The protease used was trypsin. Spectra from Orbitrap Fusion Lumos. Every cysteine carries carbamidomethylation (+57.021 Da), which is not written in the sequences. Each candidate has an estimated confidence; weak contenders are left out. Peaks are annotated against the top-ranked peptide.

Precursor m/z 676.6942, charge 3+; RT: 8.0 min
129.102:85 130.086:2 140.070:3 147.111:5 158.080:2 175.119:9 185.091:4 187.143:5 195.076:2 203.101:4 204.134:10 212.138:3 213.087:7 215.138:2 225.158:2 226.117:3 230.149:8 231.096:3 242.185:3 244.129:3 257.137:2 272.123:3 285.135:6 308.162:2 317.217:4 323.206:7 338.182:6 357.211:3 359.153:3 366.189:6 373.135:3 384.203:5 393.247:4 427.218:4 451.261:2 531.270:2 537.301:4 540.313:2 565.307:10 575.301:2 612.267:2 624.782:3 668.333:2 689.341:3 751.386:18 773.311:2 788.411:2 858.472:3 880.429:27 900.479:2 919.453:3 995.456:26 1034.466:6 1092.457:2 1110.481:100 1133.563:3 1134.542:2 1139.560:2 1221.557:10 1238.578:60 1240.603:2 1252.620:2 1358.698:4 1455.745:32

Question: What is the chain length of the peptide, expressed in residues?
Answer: Residues: 18.

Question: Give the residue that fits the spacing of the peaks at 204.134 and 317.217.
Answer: The spacing of 113.083 matches leucine or isoleucine (L/I), whose residue mass is 113.084.

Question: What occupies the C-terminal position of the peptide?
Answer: Lysine, K.

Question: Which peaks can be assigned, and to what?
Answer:
m/z 129.102: y1-18
m/z 130.086: y1-17
m/z 147.111: y1
m/z 203.101: a2
m/z 204.134: y2
m/z 213.087: b2-18
m/z 231.096: b2
m/z 317.217: y3
m/z 427.218: b4-18
m/z 575.301: y5
m/z 689.341: y6
m/z 788.411: y7
m/z 919.453: y8
m/z 1034.466: y9
m/z 1133.563: y10
m/z 1358.698: y12
m/z 1455.745: y13

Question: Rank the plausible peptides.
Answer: ETITKPPKVDMVNEEIGK (high, 99%)
Probably co-isolated: IKDDEWNIYR (2+, m/z 676.33): y1 175.119, b2 242.185, y2 338.182, b3 357.211, y3 451.261, y4 565.307, y5 751.386, y6 880.429, y7 995.456, y8 1110.481, y9 1238.578